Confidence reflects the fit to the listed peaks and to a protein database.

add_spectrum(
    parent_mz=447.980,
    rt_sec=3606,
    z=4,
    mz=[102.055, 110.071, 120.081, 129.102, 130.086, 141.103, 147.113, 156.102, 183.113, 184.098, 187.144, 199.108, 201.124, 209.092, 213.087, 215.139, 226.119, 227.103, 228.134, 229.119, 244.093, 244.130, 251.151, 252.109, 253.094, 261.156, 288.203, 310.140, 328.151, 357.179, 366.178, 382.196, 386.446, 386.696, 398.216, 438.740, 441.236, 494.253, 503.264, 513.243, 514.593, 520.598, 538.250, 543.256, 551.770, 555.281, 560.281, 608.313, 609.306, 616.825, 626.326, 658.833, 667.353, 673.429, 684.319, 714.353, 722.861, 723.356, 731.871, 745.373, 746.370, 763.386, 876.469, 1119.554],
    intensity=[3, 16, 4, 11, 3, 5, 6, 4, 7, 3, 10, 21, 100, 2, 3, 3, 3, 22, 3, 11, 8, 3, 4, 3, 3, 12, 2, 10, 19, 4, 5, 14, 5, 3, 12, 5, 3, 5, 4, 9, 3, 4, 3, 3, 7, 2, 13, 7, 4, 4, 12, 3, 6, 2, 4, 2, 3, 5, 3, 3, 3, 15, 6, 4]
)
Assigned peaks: 147.113 is y1 +K, 261.156 is y2 +N, 398.216 is y3 +H, 513.243 is y4 +D, 626.326 is y5 +L, 763.386 is y6 +H, 382.196 is y6(2+), 876.469 is y7 +L, 438.740 is y7(2+), 503.264 is y8(2+) +E, 1119.554 is y9 +N, 560.281 is y9(2+), 616.825 is y10(2+) +L, 667.353 is y11(2+) +T, 731.871 is y12(2+) +E, 520.598 is y13(3+) +P, 229.119 is b2 +DL, 129.102 is y1-H2O, 130.086 is y1-NH3, 244.130 is y2-NH3, 608.313 is y5-H2O, 609.306 is y5-NH3, 745.373 is y6-H2O, 494.253 is y8-H2O(2+), 551.770 is y9-NH3(2+), 658.833 is y11-NH3(2+), 722.861 is y12-H2O(2+), 723.356 is y12-NH3(2+), 538.250 is b5-H2O, 201.124 is a2, 187.144 is internal TL-CO, 199.108 is internal PE-CO, 209.092 is internal PE-H2O, 215.139 is internal TL, 227.103 is internal PE, 228.134 is internal LN, 244.093 is internal NE, 251.151 is internal LH, 252.109 is internal HN, 253.094 is internal DH, 310.140 is internal PET-H2O, 328.151 is internal PET, 357.179 is internal LNE, 366.178 is internal HLD, 441.236 is internal LPET, 555.281 is internal PETLN, 684.319 is internal PETLNE, 102.055 is E immonium, 110.071 is H immonium, 746.370 is y6-H2O 13C
Best match: DLPETLNELHLDHNK at M+1
Conf.: 90%
Bonds covered: 13 of 14
Measured neutral mass: 1787.891 Da (M+1 peak)
Order not shown by the fragments: D1-L2

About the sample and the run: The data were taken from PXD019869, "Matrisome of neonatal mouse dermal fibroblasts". The sample material stems from Mus musculus. Recorded for this sample: material: extracellular matrix deposited by neonatal dermal fibroblasts; genotype: wild type; extract: decellularized matrix, urea solubilized, deglycosylated, Lys-C/trypsin digest. Cleavage enzyme: trypsin. Recorded on LTQ Orbitrap Velos.